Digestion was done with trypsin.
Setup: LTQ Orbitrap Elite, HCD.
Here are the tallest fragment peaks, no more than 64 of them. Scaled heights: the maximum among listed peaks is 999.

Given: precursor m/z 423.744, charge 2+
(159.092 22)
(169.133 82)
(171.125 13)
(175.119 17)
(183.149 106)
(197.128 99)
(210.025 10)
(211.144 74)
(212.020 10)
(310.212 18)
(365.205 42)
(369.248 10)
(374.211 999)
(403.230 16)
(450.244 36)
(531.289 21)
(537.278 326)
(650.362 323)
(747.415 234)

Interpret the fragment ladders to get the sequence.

With a charge of 2+, the precursor at m/z 423.744 amounts to 845.473 Da as a neutral molecule.

y-ion ladder, read starting at the C-terminus, from H2O plus a proton (19.018):
y1 175.119: +156.101 = R
y3 450.244: +275.125 = possibly F + Q, or K + M(+15.99) (order not shown)
y4 537.278: +87.034 = S
y5 650.362: +113.084 = L/I
y6 747.415: +97.053 = P
Intact peptide (MH+) less the final y ion: 99.07 = V

The b series goes from the N-terminus, and its starting value is a proton (1.007):
b2 197.128: +196.121 = possibly P + V (order not shown)
b3 310.212: +113.084 = L/I

Reading, N- to C-terminus: VPLS[275.125]R (unresolved stretches are given as masses). Any L could be I.

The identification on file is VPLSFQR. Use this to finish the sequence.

FQ accounts for the 275.125 gap (calc. 275.127).
Peptide mass: 845.476 Da (calculated).

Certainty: 99%
Assigned peaks: 169.133 a2, 175.119 y1, 183.149 int PL-CO, 197.128 b2, 211.144 int PL, 310.212 b3, 365.205 y6-H2O 2+, 374.211 y6 2+, 450.244 y3, 537.278 y4, 650.362 y5, 747.415 y6